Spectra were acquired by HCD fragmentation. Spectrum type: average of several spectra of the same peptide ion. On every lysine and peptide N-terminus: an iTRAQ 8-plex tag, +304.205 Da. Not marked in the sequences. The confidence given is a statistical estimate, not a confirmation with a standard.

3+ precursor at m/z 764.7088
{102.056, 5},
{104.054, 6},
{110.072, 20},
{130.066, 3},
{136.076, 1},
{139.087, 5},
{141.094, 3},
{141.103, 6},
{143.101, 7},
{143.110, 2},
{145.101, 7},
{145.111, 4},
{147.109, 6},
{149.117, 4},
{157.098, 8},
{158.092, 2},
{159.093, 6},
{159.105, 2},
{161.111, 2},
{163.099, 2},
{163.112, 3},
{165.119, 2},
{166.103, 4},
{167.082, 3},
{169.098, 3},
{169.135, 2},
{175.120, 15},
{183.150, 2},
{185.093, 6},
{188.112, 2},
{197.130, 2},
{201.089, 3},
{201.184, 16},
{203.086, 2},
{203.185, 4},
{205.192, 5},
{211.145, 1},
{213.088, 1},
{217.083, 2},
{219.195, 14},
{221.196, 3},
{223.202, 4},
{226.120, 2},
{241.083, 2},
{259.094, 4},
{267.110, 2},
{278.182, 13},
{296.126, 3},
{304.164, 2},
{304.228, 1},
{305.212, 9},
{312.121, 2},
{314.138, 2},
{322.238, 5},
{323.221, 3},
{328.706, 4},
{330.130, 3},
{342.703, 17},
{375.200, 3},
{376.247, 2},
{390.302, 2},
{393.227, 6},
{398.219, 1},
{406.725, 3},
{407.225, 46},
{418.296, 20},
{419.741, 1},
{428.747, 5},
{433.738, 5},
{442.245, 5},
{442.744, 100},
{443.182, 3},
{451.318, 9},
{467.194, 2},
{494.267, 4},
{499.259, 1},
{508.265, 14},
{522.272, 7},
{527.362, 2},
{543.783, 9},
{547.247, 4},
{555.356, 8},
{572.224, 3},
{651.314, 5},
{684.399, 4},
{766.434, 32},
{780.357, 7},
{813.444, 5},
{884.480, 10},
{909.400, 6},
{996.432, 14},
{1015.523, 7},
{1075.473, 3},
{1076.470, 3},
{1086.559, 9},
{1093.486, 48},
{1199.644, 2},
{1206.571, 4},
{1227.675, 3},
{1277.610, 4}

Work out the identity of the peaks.
y1 +R 175.120; y2 +E 304.164; y3 +A 375.200; y4 +F 522.272; y5 +E 651.314; y6 +E 780.357; y7 +E 909.400; y8 +S 996.432; y9 +P 1093.486; y9++ 547.247; y10 +L 1206.571; y11 +A 1277.610; b1 +L 418.296; b2 +H 555.356; b2++ 278.182; b3 +E 684.399; b3++ 342.703; b4 +E 813.444; b4++ 407.225; b5 +A 884.480; b5++ 442.744; b6 +M 1015.523; b6++ 508.265; b7 +A 1086.559; b7++ 543.783; b8 +L 1199.644; y1-NH3 158.092; y9-H2O 1075.473; y9-NH3 1076.470; b4-H2O++ 398.219; b5-H2O++ 433.738; b6-H2O++ 499.259; a1 390.302; a2 527.362; int(PS-CO) 157.098; int(PS-H2O) 167.082; int(LP-CO) 183.150; int(PS) 185.093; int(EA) 201.089; int(AM) 203.086; int(LP) 211.145; int(SE) 217.083; int(EE-H2O) 241.083; int(EE) 259.094; int(HE) 267.110; int(PSE-H2O) 296.126; int(EEA-H2O) 312.121; int(PSE) 314.138; int(EEA) 330.130; int(PSEE) 443.182; int(HEEA) 467.194; int(PSEEE) 572.224; imm(E) 102.056; imm(M) 104.054; imm(H) 110.072; whole tag 305.212

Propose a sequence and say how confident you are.
LHEEAMALPSEEEFAER [secure]

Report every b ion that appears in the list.
b1, b2, b3, b4, b5, b6, b7 and b8.

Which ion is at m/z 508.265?
m/z 508.265 is due to b6++, that is, the first 6 residues (LHEEAM), charge 2+.

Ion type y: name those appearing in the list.
y1, y2, y3, y4, y5, y6, y7, y8, y9, y10 and y11.

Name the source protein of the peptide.
Ribonuclease E (rne, P21513), residues 505 to 521.